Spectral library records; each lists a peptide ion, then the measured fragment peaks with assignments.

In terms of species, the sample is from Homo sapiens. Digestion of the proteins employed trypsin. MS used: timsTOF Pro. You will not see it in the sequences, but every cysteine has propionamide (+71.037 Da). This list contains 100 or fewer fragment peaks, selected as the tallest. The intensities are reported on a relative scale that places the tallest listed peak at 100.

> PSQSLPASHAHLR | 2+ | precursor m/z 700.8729
226.123 2
227.128 2
256.131 2 [int PAS]
269.098 2
280.170 3
288.150 2
288.206 5 [y2]
289.188 2
295.143 12 [b3-H2O]
303.129 4 [int SQS]
313.159 2
347.655 2
352.206 2
355.160 3
366.196 2
367.180 2
382.174 7 [b4-H2O]
384.232 2
397.176 2
398.191 2
400.186 18 [b4]
425.267 4 [y3]
434.680 2
444.216 3 [b9-H2O++]
444.741 11 [y8++]
467.261 7
478.225 2
481.244 2
485.272 10 [a5]
485.287 2
487.281 2
495.259 11 [b5-H2O]
496.249 2 [b5-NH3]
497.308 4
501.790 2
513.266 5 [b5]
515.267 2
515.358 3
534.253 2
538.298 2
549.235 2
552.253 2
557.770 2
569.316 2
587.884 2
600.817 2
609.335 2
614.312 2
617.312 2
630.827 2
633.357 3 [y5]
634.365 3
640.836 2
643.309 2
643.417 2
643.433 2
652.355 4 [y12++]
652.845 4
653.347 4
658.387 2
660.260 2
681.352 2 [b7]
683.348 3
686.379 2
691.871 5 [precursor-H2O++]
692.918 2
703.364 2 [y6-NH3]
714.363 5
718.346 2
720.391 5 [y6]
740.395 2
746.356 2
757.395 2
772.455 2
773.424 1 [y7-H2O]
774.351 3
791.432 12 [y7]
816.382 2
870.455 3 [y8-H2O]
871.465 3 [y8-NH3]
885.388 2
886.426 3
888.480 100 [y8]
890.474 8
890.556 1
952.503 2
988.531 2
989.535 6
1001.568 8 [y9]
1002.587 2
1003.580 2
1088.572 2
1088.603 14 [y10]
1113.540 2 [b11]
1175.623 3
1176.604 3
1217.630 2
1218.649 2
1228.632 2
1303.679 5 [y12]
Certainty: near certain, 99%

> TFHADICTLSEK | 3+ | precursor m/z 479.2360
258.144 6 [y2-H2O]
285.137 8
297.171 6
307.130 7
316.671 7
317.168 9
319.023 6
320.169 10
324.132 27 [int HAD]
327.174 6
329.171 11
331.218 6
332.227 8
332.593 6
346.124 7
355.518 6
363.187 53 [y3]
364.199 7
368.170 7 [b3-H2O]
377.196 7
386.183 15 [b3]
396.166 11
400.535 7
407.222 9
410.228 7
414.177 8
416.303 11
416.553 7
426.175 8
431.705 18
436.573 6
438.223 9
439.125 6
457.218 17 [b4]
458.259 13 [y4-H2O]
463.264 6
470.160 7
471.198 19 [int FHAD]
476.272 24 [y4]
487.718 7
499.205 6
501.214 10
526.297 8
531.326 51
532.775 7
549.286 7
551.237 6
552.256 8
554.238 16 [b5-H2O]
559.314 15 [y5-H2O]
560.748 38
565.298 6
567.287 17
572.246 100 [b5]
572.275 6
574.245 8
577.320 93 [y5]
594.233 15
597.800 6
611.310 10
612.248 35
612.321 8
616.784 7
617.287 27
620.287 6
623.348 9
628.324 16
628.342 8
630.249 15
631.330 18
632.318 9
657.333 10 [a6]
666.190 6
667.324 6 [b6-H2O]
669.814 6
670.310 7
676.384 6
677.366 7
684.334 8
685.330 53 [b6]
690.210 7
694.384 14
696.396 8
698.359 7
708.183 6
723.375 8
729.344 11
733.354 6 [y6-H2O]
742.318 6
743.339 10
751.360 26 [y6]
751.378 7
754.350 15
754.371 9
755.405 12
803.409 6
917.385 6
927.485 7
974.428 10
1077.474 6
Certainty: near certain, 99%